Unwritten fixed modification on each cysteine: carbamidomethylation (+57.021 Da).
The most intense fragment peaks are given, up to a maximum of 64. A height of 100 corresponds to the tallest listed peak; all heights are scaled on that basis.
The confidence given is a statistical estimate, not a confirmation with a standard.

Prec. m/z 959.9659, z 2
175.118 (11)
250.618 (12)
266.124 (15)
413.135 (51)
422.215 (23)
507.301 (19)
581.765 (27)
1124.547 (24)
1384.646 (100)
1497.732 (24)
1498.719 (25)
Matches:
* GVAGHIMEGYSEEASLLR (0.60)
Measured neutral mass: 1917.917 Da
Peak annotations: 175.118 (y1), 1124.547 (y10), 1384.646 (y12), 1497.732 (y13), 422.215 (b5), 266.124 (internal AGH)

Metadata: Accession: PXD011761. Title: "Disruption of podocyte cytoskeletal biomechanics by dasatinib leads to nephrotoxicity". The sample under study is from Mus musculus. Sample details: strain: conditionally immortalized mouse podocyte line; material: differentiated podocytes (cultured cells); treatment: dasatinib; dose: 2 µM; time: 1 h treatment; extract: phosphotyrosine immunoprecipitation, in-gel trypsin digest. The protein sample was treated with trypsin for digestion. Acquired on Q Exactive.